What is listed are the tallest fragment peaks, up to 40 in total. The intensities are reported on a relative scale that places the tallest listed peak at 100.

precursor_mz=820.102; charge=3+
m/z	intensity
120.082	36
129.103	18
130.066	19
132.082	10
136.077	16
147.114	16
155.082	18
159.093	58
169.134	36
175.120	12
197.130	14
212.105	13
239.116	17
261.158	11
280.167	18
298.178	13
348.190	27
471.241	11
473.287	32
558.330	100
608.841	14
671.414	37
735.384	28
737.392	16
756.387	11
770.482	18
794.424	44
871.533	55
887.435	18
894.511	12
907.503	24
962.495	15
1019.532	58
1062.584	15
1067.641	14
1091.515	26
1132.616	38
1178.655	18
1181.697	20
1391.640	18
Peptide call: YLGHSTIDFGWGGPVTVLPLSNK
P(correct): 0.99
PTMs: none | Formula: C115H172N28O32 | Calculated mass: 2457.2692 Da | Matched intensity: 60% | Bonds covered: 12 of 22 | Neutral mass: 2457.284 Da
Fragment matches: 120.082 imm. F | 129.103 y1-H2O | 136.077 imm. Y | 147.114 y1 | 155.082 int(GP) | 159.093 imm. W | 169.134 int(PV-CO) | 197.130 int(PV) | 212.105 int(GGP) | 261.158 y2 | 280.167 int(PVT-H2O) | 298.178 int(PVT) | 348.190 y3 | 471.241 b4 | 558.330 y5 | 671.414 y6 | 770.482 y7 | 871.533 y8 | 887.435 b8 | 1091.515 b10 | 1181.697 y12 | 1391.640 b13

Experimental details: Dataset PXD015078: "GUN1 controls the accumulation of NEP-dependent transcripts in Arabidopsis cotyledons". The sample derives from Arabidopsis thaliana. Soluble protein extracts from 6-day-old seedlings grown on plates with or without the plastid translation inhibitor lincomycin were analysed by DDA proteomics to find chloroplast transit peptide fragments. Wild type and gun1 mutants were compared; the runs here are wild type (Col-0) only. Conditions of this sample: strain: Col-0; genotype: wild type; material: seedlings (cotyledons); treatment: lincomycin; time: 6 days after sowing; extract: soluble protein fraction. Enzyme used for proteolysis: trypsin. The data come from Q Exactive.